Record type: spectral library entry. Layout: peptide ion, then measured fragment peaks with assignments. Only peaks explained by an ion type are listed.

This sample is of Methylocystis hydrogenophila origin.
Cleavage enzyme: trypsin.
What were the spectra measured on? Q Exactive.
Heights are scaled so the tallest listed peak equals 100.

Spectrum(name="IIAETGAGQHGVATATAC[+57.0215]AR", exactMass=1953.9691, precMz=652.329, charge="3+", data=[(864.908,100,"y(18)²⁺"),(199.181,72,"a(2)"),(977.482,32,"y(10)"),(764.867,31,"y(16)²⁺"),(227.175,29,"b(2)"),(821.391,26,"y(8)"),(714.344,19,"y(15)²⁺"),(1114.542,18,"y(11)"),(829.389,17,"y(17)²⁺"),(855.903,14,"y(18)-H2O²⁺"),(921.452,14,"y(19)²⁺"),(557.775,12,"y(11)²⁺"),(750.356,11,"y(7)"),(650.314,9,"y(13)²⁺"),(820.384,8,"y(17)-H2O²⁺"),(920.460,8,"y(9)"),(298.212,8,"b(3)"),(578.271,7,"y(5)"),(649.309,7,"y(6)"),(201.087,6,"internal AE"),(685.832,5,"y(14)²⁺"),(756.361,5,"y(16)-NH3²⁺"),(175.119,5,"y(1)"),(755.863,5,"y(16)-H2O²⁺"),(477.220,4,"y(4)"),(1299.625,4,"y(13)"),(185.129,3,"internal IA"),(173.092,3,"internal AT"),(406.185,3,"y(3)"),(302.135,2,"internal AET"),(157.134,2,"internal IA-CO"),(705.838,2,"y(15)-H2O²⁺ M+1"),(612.798,2,"y(12)-H2O²⁺"),(246.155,2,"y(2)"),(314.170,2,"internal IAE"),(427.253,2,"b(4)"),(705.335,1,"y(15)-H2O²⁺"),(912.934,1,"y(19)-NH3²⁺"),(284.123,1,"internal AET-H2O"),(389.158,1,"y(3)-NH3"),(399.257,1,"a(4)"),(230.113,1,"internal TGA"),(155.081,1,"internal AT-H2O"),(1427.672,1,"y(15)"),(323.144,1,"internal GQH"),(912.439,1,"y(19)-H2O²⁺")])
Reliability: 0.99

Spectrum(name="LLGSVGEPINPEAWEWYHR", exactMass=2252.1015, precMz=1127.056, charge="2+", data=[(1597.757,100,"y(12)"),(1273.574,71,"y(9)"),(1783.822,33,"y(14)"),(1387.624,33,"y(10)"),(175.119,20,"y(1)"),(661.318,16,"y(4)"),(976.447,15,"y(6)"),(799.382,15,"y(12)²⁺"),(656.358,15,"b(7)"),(1047.485,14,"y(7)"),(227.175,14,"b(2)"),(638.351,12,"b(7)-H2O"),(325.187,11,"internal PIN"),(790.366,10,"y(5)"),(312.178,10,"y(2)"),(353.218,9,"b(4)-H2O"),(199.181,9,"a(2)"),(475.240,9,"y(3)"),(1118.532,8,"precursor-NH3²⁺"),(284.197,8,"b(3)"),(371.229,7,"b(4)"),(226.119,7,"internal GSV-H2O"),(628.364,7,"a(7)"),(1013.966,7,"y(17)²⁺"),(452.285,7,"b(5)-H2O"),(1580.740,6,"y(12)-NH3"),(622.320,6,"internal PINPEA"),(892.409,6,"y(14)²⁺"),(211.144,6,"internal PI"),(694.312,6,"y(10)²⁺"),(183.149,5,"internal PI-CO"),(412.182,3,"internal NPEA"),(1882.864,3,"y(15)"),(357.214,3,"internal LGSV"),(753.411,3,"b(8)"),(1118.059,3,"precursor-H2O²⁺"),(2026.959,3,"y(17)"),(1176.516,3,"y(8)"),(980.534,3,"b(10)"),(284.123,2,"internal GEP"),(1500.706,2,"y(11)"),(228.135,2,"internal IN"),(286.140,2,"internal VGE"),(244.130,2,"internal GSV"),(258.144,2,"internal LGS"),(637.290,2,"y(9)²⁺"),(240.134,2,"internal LGS-H2O"),(187.071,2,"internal GE")])
Reliability: 0.99

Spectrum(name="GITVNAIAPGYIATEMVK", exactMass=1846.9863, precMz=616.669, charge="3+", data=[(678.349,100,"y(6)"),(143.118,57,"a(2)"),(1108.574,52,"y(10)"),(136.076,48,"imm Y"),(554.790,46,"y(10)²⁺"),(791.435,42,"y(7)"),(607.310,34,"y(5)"),(1011.520,33,"y(9)"),(318.145,27,"internal PGY"),(155.082,26,"internal PG"),(254.150,24,"b(3)-H2O"),(1179.607,23,"y(11)"),(171.113,22,"b(2)"),(386.203,21,"internal TVNA"),(299.172,20,"internal NAI"),(954.500,18,"y(8)"),(186.087,18,"internal NA"),(377.222,18,"y(3)"),(272.160,15,"b(3)"),(173.129,14,"internal TV-CO"),(147.113,14,"y(1)"),(506.266,14,"y(4)"),(353.219,13,"b(4)-H2O"),(538.299,12,"b(6)-H2O"),(129.102,12,"y(1)-H2O"),(285.156,11,"internal VNA"),(556.311,11,"b(6)"),(201.124,10,"internal TV"),(539.287,10,"b(6)-NH3"),(433.176,10,"internal ATEM"),(284.124,9,"internal ATE-H2O"),(157.134,9,"internal AI-CO"),(246.181,9,"y(2)"),(315.166,9,"internal TVN"),(185.129,9,"internal AI"),(502.268,8,"internal PGYIA"),(660.338,8,"y(6)-H2O"),(130.086,8,"y(1)-NH3"),(722.417,8,"b(8)-H2O"),(431.229,8,"internal PGYI"),(158.093,8,"internal NA-CO"),(1057.571,8,"b(11)"),(302.136,8,"internal ATE"),(370.208,7,"internal NAIA"),(590.306,7,"y(11)²⁺"),(651.382,7,"b(7)-H2O"),(652.373,7,"b(7)-NH3"),(214.119,7,"internal VN"),(894.498,7,"b(10)"),(723.408,6,"b(8)-NH3"),(362.139,6,"internal TEM"),(339.202,4,"internal IAPG"),(197.129,4,"internal IT-H2O"),(231.097,3,"internal TE"),(169.097,3,"internal AP"),(740.426,3,"b(8)"),(215.140,3,"internal IT"),(127.087,3,"internal PG-CO"),(1090.553,3,"y(10)-H2O"),(173.092,3,"internal AT"),(226.119,3,"internal APG")])
Reliability: 0.99

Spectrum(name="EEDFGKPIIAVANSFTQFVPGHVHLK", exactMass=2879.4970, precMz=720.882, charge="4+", data=[(787.459,100,"y(7)"),(898.429,20,"b(8)-H2O"),(886.527,17,"y(8)"),(1033.604,16,"y(9)"),(1100.565,15,"b(10)"),(841.446,13,"y(15)²⁺"),(1082.554,13,"b(10)-H2O"),(394.234,12,"y(7)²⁺"),(1011.510,12,"b(9)-H2O"),(641.357,10,"internal PGHVHL"),(231.097,10,"a(2)"),(397.258,9,"y(3)"),(916.446,8,"b(8)"),(1262.707,8,"y(11)"),(805.928,7,"y(14)²⁺"),(496.325,7,"y(4)"),(528.267,6,"internal PGHVH"),(356.109,6,"b(3)-H2O"),(832.928,6,"y(15)-NH3²⁺"),(241.082,6,"b(2)-H2O"),(1029.533,6,"b(9)"),(230.114,5,"internal TQ"),(202.083,5,"internal NS"),(211.145,5,"internal PI"),(541.782,5,"b(10)-H2O²⁺"),(890.982,5,"y(16)²⁺"),(260.196,3,"y(2)"),(550.785,3,"b(10)²⁺"),(259.092,3,"b(2)"),(503.178,3,"b(4)-H2O"),(688.290,3,"b(6)-H2O"),(227.175,3,"internal II"),(926.497,3,"y(17)²⁺"),(631.855,2,"y(11)²⁺"),(560.198,2,"b(5)-H2O"),(690.409,2,"y(6)"),(1161.645,2,"y(10)"),(207.113,2,"internal SF-CO"),(251.151,2,"internal HL"),(235.109,2,"internal SF"),(748.902,2,"y(13)²⁺"),(324.229,2,"internal PII"),(515.268,2,"b(9)²⁺"),(199.180,2,"internal II-CO"),(572.819,2,"y(10)-NH3²⁺"),(255.108,2,"internal ANS-H2O"),(273.120,2,"internal ANS"),(402.179,2,"b(7)²⁺"),(395.267,2,"internal PIIA"),(391.209,2,"internal VPGH"),(242.150,2,"internal AVA"),(374.119,2,"b(3)")])
Reliability: 0.99

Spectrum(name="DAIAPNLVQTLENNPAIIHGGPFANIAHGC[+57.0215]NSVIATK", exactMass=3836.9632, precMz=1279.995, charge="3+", data=[(300.156,100,"b(3)"),(1734.396,77,"y(33)²⁺"),(1522.771,49,"y(29)²⁺"),(1514.261,47,"y(29)-NH3²⁺"),(325.187,45,"internal PNL"),(1458.750,39,"y(28)²⁺"),(1287.661,37,"y(25)²⁺ M+1"),(1572.309,37,"y(30)²⁺"),(371.193,36,"b(4)"),(1173.115,33,"y(23)²⁺"),(424.255,32,"internal PNLV"),(1351.685,32,"y(26)²⁺"),(949.476,28,"y(9)"),(1408.221,24,"y(27)²⁺"),(1086.539,22,"y(10)"),(1725.886,22,"y(33)-NH3²⁺"),(1287.170,21,"y(25)²⁺"),(975.988,21,"y(19)²⁺"),(1950.950,21,"y(19)"),(1180.282,20,"y(34)³⁺"),(695.372,20,"b(7)"),(907.957,19,"y(18)²⁺ M+1"),(1813.905,18,"y(18)"),(552.317,17,"internal PNLVQ"),(1032.533,16,"y(20)²⁺"),(794.437,15,"b(8)"),(907.458,14,"y(18)²⁺"),(1769.922,13,"y(34)²⁺"),(1230.129,13,"y(24)²⁺"),(432.282,13,"y(4)"),(396.223,12,"internal IAPN"),(766.442,11,"a(8)"),(1513.774,11,"y(29)-H2O²⁺"),(272.160,10,"a(3)"),(1628.853,10,"y(31)²⁺"),(1124.582,10,"y(22)²⁺"),(2064.043,10,"y(20)"),(1449.720,10,"y(28)-H2O²⁺"),(1757.891,9,"b(17)-NH3"),(1089.562,9,"y(21)²⁺ M+1"),(283.141,9,"internal APN"),(1761.382,9,"y(34)-NH3²⁺"),(1699.849,8,"y(16)"),(1563.798,8,"y(30)-NH3²⁺"),(1796.894,8,"y(18)-NH3"),(1270.648,8,"y(12)"),(1756.877,5,"y(17)"),(1450.241,5,"y(28)-NH3²⁺"),(653.362,5,"internal PNLVQT"),(319.199,5,"y(3)"),(1620.343,4,"y(31)-NH3²⁺"),(1089.068,4,"y(21)²⁺"),(1221.623,4,"y(24)-NH3²⁺"),(892.462,4,"y(8)"),(582.286,4,"b(6)"),(1080.568,4,"y(21)-NH3²⁺")])
Reliability: 0.99

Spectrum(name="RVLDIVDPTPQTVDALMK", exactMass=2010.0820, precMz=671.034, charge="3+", data=[(811.467,100,"b(7)"),(1002.529,53,"y(9)"),(501.768,45,"y(9)²⁺"),(597.373,29,"b(5)"),(777.417,26,"y(7)"),(1009.567,25,"b(9)"),(696.441,22,"b(6)"),(484.288,22,"b(4)"),(226.119,16,"internal PQ"),(171.113,14,"internal PT-CO"),(493.259,11,"y(9)-NH3²⁺"),(981.571,9,"a(9)"),(905.472,9,"y(8)"),(991.558,8,"b(9)-H2O"),(462.276,8,"y(4)"),(278.153,8,"y(2)"),(577.304,8,"y(5)"),(492.763,7,"y(9)-H2O²⁺"),(888.453,7,"y(8)-NH3"),(199.108,7,"internal PT"),(676.369,6,"y(6)"),(147.113,6,"y(1)"),(668.445,5,"a(6)"),(215.102,5,"internal VD"),(984.514,5,"y(9)-H2O"),(327.166,4,"internal TPQ"),(314.135,4,"internal DPT"),(794.444,4,"b(7)-NH3"),(541.261,4,"internal PQTVD"),(1200.639,4,"y(11)"),(309.155,4,"internal TPQ-H2O"),(198.124,4,"internal PQ-CO"),(286.139,3,"internal VDA"),(665.027,3,"precursor-H2O³⁺"),(185.093,3,"internal DP-CO"),(181.097,3,"internal PT-H2O"),(887.466,3,"y(8)-H2O"),(213.087,3,"internal DP"),(612.297,3,"internal PQTVDA"),(659.358,3,"b(12)-H2O²⁺"),(543.285,3,"y(10)-H2O²⁺"),(426.236,2,"internal PQTV"),(467.261,2,"b(4)-NH3"),(444.234,2,"y(8)-H2O²⁺"),(369.261,2,"b(3)"),(454.762,2,"b(8)²⁺"),(391.237,2,"y(3)"),(201.123,2,"internal TV"),(406.238,2,"b(7)²⁺"),(387.187,2,"internal TVDA"),(591.814,2,"y(11)-H2O²⁺"),(766.907,2,"b(14)-NH3²⁺"),(793.456,2,"b(7)-H2O"),(300.154,2,"internal DAL"),(296.123,1,"internal DPT-H2O"),(348.723,1,"b(6)²⁺"),(552.292,1,"y(10)²⁺"),(187.072,1,"internal DA")])
Reliability: 0.99